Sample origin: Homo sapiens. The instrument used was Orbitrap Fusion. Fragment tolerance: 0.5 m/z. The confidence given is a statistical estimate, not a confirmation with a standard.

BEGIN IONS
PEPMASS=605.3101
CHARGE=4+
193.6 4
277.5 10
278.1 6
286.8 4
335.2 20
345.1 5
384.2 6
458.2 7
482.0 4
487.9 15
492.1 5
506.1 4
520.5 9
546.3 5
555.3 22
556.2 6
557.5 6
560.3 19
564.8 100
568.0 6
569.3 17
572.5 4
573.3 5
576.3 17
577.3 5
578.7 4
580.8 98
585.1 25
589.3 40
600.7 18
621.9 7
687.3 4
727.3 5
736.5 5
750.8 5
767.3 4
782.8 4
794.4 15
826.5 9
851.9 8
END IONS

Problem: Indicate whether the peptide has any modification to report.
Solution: Yes, the peptide is modified: a TMT 6/10/11-plex tag on the N-terminus, phosphorylation on S3 and oxidation on M12.

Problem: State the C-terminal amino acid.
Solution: Arginine [R].

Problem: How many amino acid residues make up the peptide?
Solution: It contains 18 residues.

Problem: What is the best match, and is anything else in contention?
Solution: (+229.16)-RVS(+79.97)DSFFRPSVM(+15.99)EPILGR (confidence 90%)

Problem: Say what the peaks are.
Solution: 345.1 is y3+; 458.2 is y4+; 555.3 is y5+; 193.6 is b1++; 767.3 is b4+; 384.2 is b4++; 794.4 is b11++; 277.5 is b3-H3PO4++; 335.2 is b4-H3PO4++; 589.3 is b13-H3PO4+++; 826.5 is y14++ or a5+; 580.8 is precursor-H3PO4++++; 556.2 is y5+ isotope

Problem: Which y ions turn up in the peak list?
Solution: y3, y4 and y5.

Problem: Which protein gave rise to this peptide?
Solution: Perilipin-1 (PLIN1, O60240), residues 495 to 512.